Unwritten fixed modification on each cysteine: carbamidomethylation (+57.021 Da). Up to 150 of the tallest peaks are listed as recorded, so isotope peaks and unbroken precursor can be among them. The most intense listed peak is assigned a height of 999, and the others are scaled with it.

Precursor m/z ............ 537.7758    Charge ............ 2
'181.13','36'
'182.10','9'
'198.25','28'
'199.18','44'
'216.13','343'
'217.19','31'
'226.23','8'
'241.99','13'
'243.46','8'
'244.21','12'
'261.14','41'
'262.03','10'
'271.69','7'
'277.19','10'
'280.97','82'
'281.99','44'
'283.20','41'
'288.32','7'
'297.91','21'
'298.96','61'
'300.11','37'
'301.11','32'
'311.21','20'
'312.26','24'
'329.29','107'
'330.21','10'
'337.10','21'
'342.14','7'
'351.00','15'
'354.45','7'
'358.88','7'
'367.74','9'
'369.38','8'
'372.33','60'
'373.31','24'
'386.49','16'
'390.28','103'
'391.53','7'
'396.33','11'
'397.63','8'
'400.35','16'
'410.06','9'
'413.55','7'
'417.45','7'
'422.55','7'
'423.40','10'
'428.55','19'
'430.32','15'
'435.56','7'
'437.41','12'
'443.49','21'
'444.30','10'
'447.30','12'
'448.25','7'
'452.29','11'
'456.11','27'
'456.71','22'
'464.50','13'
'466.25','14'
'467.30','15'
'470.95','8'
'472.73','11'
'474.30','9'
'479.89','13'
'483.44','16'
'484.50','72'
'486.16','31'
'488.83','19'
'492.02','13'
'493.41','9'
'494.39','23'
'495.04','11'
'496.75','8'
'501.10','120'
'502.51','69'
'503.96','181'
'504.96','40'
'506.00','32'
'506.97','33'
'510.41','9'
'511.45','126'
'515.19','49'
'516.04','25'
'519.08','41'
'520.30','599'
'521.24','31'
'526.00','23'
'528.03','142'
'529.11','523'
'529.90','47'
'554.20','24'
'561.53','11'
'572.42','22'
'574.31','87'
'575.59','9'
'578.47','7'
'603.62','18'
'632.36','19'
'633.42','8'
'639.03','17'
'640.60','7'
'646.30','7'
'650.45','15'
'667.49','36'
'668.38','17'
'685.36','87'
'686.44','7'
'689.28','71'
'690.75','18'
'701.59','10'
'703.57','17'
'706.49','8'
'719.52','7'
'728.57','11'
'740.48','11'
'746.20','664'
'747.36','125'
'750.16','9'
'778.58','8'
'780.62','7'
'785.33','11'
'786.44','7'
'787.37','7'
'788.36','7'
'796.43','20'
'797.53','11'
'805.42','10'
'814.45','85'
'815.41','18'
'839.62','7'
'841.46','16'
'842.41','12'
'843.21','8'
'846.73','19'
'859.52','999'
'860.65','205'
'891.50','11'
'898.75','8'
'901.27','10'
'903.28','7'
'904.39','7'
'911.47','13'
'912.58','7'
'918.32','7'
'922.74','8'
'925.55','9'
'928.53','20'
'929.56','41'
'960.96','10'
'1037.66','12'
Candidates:
  SQLGN[Deamidated]ALENK	almost certain
PTMs: deamidation on N5; Calculated monoisotopic mass: 1073.5353 Da; Precursor mass error: +1.6 ppm; Explained intensity: 56%; Bonds covered: 8 of 9; Protein match: RPEL repeat protein (M408DRAFT_22538, A0A0C3BC36); Location: 127-136; Species: Serendipita vermifera; Neutral mass: 1073.537 Da; Stretches of unproven order: N9-K10
Ions assigned: 261.14: y2; 390.28: y3; 574.31: y5; 689.28: y6; 746.20: y7; 859.52: y8; 494.39: y9^2; 216.13: b2; 329.29: b3; 501.10: b5; 572.42: b6; 685.36: b7; 814.45: b8; 372.33: y3-H2O; 198.25: b2-H2O; 199.18: b2-NH3; 312.26: b3-NH3; 554.20: b6-H2O; 667.49: b7-H2O; 796.43: b8-H2O; 529.11: prec-H2O^2; 668.38: b7-H2O 13C; 686.44: b7 13C; 747.36: y7 13C; 797.53: b8-H2O 13C; 815.41: b8 13C; 860.65: y8 13C

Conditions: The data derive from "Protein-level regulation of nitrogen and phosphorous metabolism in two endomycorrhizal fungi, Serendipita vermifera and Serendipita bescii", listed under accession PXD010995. Sample organism: Serendipita vermifera MAFF 305830. Fungal material lysed in SDS buffer, proteins TCA-precipitated, denatured, reduced and trypsin-digested; peptides analysed by two-dimensional LC-MS/MS on an LTQ Orbitrap. Sample details: method: 2D LC-MS/MS, LTQ Orbitrap. Enzyme used for proteolysis: trypsin. Low-resolution MS/MS; allow 0.5 m/z on fragment masses.